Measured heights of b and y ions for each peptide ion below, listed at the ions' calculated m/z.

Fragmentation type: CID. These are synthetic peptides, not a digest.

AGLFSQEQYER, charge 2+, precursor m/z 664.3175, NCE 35
  1256.591	1 <y10+>
  1199.569	1 <y9+>
  1153.516	9 <b10+>
  1086.485	27 <y8+>
  1024.473	8 <b9+>
  939.417	100 <y7+>
  861.410	13 <b8+>
  852.385	34 <y6+>
  733.352	9 <b7+>
  724.326	45 <y5+>
  628.799	3 <y10++>
  604.309	13 <b6+>
  600.288	22 <y9++>
  595.283	27 <y4+>
  543.746	47 <y8++>
  476.250	6 <b5+>
  470.212	2 <y7++>
  467.225	32 <y3+>
  426.696	2 <y6++>
  389.218	11 <b4+>
  304.162	11 <y2+>
  242.150	12 <b3+>

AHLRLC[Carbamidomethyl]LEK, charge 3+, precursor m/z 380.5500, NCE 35
  993.530	1 <b8+>
  864.487	1 <b7+>
  818.455	1 <y6+>
  751.403	1 <b6+>
  662.354	1 <y5+>
  591.373	1 <b5+>
  549.270	3 <y4+>
  534.803	8 <y8++>
  497.269	43 <b8++>
  478.288	1 <b4+>
  466.273	100 <y7++>
  432.747	17 <b7++>
  409.731	10 <y6++>
  389.239	1 <y3+>
  376.205	1 <b6++>
  331.681	1 <y5++>
  322.187	4 <b3+>
  296.190	1 <b5++>
  276.155	1 <y2+>
  275.139	1 <y4++>
  209.103	34 <b2+>
  195.123	1 <y3++>
  147.113	8 <y1+>

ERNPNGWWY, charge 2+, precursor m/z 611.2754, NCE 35
  1092.501	1 <y8+>
  1040.470	18 <b8+>
  936.400	10 <y7+>
  854.390	60 <b7+>
  822.357	9 <y6+>
  725.304	2 <y5+>
  668.311	7 <b6+>
  611.290	1 <b5+>
  611.261	1 <y4+>
  554.240	7 <y3+>
  546.754	1 <y8++>
  520.738	100 <b8++>
  427.699	2 <b7++>
  400.194	8 <b3+>
  368.160	48 <y2+>
  306.148	1 <b5++>
  286.151	7 <b2+>
  249.127	1 <b4++>
  182.081	7 <y1+>